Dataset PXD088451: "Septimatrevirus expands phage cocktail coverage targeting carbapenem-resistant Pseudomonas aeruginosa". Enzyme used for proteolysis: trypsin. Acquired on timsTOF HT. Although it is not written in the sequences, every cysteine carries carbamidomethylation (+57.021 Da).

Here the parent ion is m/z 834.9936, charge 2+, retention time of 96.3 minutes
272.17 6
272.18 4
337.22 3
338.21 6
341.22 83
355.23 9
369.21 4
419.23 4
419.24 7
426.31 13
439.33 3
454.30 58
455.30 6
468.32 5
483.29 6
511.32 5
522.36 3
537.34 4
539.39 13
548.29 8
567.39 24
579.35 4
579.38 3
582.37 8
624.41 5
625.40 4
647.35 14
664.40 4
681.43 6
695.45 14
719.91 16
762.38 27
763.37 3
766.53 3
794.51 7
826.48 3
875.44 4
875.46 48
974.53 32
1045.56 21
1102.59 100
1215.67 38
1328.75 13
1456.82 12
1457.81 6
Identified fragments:
* 272.17 = y2 +PR
* 419.24 = y3 +F
* 548.29 = y4 +E
* 647.35 = y5 +V
* 762.38 = y6 +D
* 875.46 = y7 +I
* 974.53 = y8 +V
* 1045.56 = y9 +A
* 1102.59 = y10 +G
* 1215.67 = y11 +I
* 1328.75 = y12 +I
* 1456.82 = y13 +Q
* 341.22 = b3 +IVQ
* 454.30 = b4 +I
* 567.39 = b5 +I
* 624.41 = b6 +G
* 695.45 = b7 +A
* 794.51 = b8 +V
* 719.91 = y13-H2O^2+
* 426.31 = a4
* 539.39 = a5
* 826.48 = parent-NH3^2+
* 355.23 = int QII
Best candidate: IVQIIGAVIDVEFPR
Estimated confidence: 99%
PTMs: none
Chemical formula: C78H129N19O21
Theoretical neutral mass: 1667.9610 Da
Bond coverage: 12 of 14